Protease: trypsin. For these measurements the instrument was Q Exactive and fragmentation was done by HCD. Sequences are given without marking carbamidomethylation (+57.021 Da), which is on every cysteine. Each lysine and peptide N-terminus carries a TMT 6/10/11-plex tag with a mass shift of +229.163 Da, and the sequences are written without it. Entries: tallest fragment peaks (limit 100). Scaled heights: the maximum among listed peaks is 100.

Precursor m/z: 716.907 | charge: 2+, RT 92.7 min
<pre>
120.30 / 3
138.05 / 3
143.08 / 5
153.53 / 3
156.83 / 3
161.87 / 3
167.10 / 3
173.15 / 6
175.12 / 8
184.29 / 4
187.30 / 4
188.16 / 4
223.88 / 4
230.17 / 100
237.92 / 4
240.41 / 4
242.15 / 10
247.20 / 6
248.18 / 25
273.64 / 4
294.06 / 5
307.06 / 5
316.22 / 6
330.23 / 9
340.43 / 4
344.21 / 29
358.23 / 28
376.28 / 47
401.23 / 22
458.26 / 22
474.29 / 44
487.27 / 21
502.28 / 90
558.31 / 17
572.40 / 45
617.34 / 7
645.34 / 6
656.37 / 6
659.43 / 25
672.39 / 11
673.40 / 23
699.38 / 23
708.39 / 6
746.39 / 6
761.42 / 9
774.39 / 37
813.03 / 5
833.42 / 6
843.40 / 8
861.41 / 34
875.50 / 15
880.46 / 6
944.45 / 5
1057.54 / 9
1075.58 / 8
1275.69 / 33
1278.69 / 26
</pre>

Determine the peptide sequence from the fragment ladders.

Precursor at m/z 716.907 and 2+, hence neutral mass 1431.799 Da.

The y series is read from the C-terminus and starts from water plus a proton (19.018):
y1 376.28: +357.26 = K(+229.16)
y3 572.40: +196.12 = a gap that could be P + V
y4 659.43: +87.03 = S
y6 875.50: +216.07 = a gap that could be D + T, or E + S
y8 1075.58: +200.08 = a gap that could be A + E
From: last y ion; to: whole peptide (MH+); difference: 357.23 = Q with the terminal +229.16

b series, read from the N-terminus, starting from a proton (1.007):
b1 358.23: +357.22 = Q with the terminal +229.16
b2 487.27: +129.04 = E
b3 558.31: +71.04 = A
b4 645.34: +87.03 = S
b5 774.39: +129.05 = E
b6 861.41: +87.02 = S
b8 1057.54: +196.13 = a gap that could be P + V
Interval from the last b ion to the full peptide (MH+ less H2O): 357.26 = K(+229.16)

These steps get as far as QEASES[196.13]K, leaving the gaps open.

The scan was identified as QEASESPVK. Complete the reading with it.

196.13 Da is PV, whose residues add up to 196.121.
Peptide mass: 1431.798 Da (calculated).

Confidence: 0.99
Ion assignments:
- 230.17: whole tag
- 330.23: a1+
- 358.23: b1+
- 376.28: y1+
- 487.27: b2+
- 558.31: b3+
- 572.40: y3+
- 617.34: a4+
- 645.34: b4+
- 659.43: y4+
- 708.39: precursor-NH3++
- 746.39: a5+
- 774.39: b5+
- 833.42: a6+
- 843.40: b6-H2O+
- 861.41: b6+
- 875.50: y6+
- 1057.54: b8+
- 1075.58: y8+